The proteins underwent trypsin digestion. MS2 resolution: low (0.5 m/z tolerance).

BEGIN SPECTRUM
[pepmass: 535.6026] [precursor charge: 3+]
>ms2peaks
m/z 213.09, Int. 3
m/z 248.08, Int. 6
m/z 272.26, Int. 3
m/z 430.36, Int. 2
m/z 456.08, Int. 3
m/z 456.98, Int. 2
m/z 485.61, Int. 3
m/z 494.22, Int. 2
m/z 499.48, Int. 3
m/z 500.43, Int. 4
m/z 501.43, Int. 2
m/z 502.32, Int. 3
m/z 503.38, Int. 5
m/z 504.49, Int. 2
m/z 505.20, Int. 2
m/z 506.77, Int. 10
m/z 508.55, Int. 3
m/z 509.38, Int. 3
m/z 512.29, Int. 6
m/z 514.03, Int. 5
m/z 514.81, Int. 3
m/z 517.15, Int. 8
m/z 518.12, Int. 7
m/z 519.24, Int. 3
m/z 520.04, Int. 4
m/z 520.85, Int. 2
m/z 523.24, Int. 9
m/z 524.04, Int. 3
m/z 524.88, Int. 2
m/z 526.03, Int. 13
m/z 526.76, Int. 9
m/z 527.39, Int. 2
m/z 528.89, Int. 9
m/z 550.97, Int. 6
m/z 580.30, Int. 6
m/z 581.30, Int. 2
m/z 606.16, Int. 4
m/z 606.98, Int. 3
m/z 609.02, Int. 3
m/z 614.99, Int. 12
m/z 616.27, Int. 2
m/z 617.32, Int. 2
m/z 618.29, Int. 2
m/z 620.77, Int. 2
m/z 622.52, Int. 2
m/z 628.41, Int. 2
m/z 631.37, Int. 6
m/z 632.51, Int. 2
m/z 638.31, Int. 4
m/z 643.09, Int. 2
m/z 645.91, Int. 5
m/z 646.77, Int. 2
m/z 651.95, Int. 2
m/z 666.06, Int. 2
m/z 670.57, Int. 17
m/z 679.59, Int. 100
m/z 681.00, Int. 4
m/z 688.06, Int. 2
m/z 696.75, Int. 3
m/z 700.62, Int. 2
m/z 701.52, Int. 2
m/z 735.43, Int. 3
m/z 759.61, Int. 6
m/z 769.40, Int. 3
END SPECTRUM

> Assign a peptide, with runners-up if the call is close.
SC[Carbamidomethyl]EQLQDLENKIK 0.99

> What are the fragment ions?
  502.32 y4
  631.37 y5
  614.99 y10^2+
  679.59 y11^2+
  506.77 y12^3+
  248.08 b2
  505.20 b4
  618.29 b5
  670.57 y11-18^2+
  632.51 y5 isotope

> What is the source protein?
Mitochondria-eating protein (CGI_10021277, K1S0J9), residues 93 to 105.

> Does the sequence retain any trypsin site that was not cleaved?
The missed-cleavage count is 1, with no cut after K11.